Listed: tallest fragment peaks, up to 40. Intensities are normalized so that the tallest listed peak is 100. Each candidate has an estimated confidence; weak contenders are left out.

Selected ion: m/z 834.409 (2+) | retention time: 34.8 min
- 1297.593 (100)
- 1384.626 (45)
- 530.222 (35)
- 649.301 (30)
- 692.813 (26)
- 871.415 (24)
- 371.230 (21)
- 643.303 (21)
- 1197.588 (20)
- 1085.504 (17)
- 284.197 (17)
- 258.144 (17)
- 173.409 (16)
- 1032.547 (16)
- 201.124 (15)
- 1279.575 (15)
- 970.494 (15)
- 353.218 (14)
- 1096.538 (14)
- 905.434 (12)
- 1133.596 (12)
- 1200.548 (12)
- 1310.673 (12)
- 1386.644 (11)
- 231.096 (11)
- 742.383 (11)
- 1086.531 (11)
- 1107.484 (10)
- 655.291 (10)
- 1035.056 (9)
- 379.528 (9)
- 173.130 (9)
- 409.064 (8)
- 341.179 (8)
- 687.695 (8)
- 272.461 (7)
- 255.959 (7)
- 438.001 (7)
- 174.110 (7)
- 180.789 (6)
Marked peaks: int. IS-CO at 173.130, int. IS at 201.124, int. GIS at 258.144, b3 at 284.197, b4-H2O at 353.218, b4 at 371.230, y5 at 530.222, y6 at 643.303, y12 2+ at 649.301, int. PDDVEV at 655.291, y13 2+ at 692.813, y7 at 742.383, y8 at 871.415, y9 at 970.494, y10 at 1085.504, y11 at 1200.548, y12-H2O at 1279.575, y12 at 1297.593, y13 at 1384.626
Best candidate: LGISPDDVEVLHSDTA
Confidence: 99%
Modifications: none
Chemical formula: C71H114N18O28
Theoretical neutral mass: 1666.8050 Da
Bonds covered: 9 of 15
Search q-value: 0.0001
Protein's organism: Ferrimicrobium acidiphilum

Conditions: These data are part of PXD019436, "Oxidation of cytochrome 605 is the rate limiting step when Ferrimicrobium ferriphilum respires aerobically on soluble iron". Source organism: Ferrimicrobium acidiphilum DSM 19497. The proteins had been digested by trypsin. Recorded with HCD fragmentation (instrument: Orbitrap Fusion).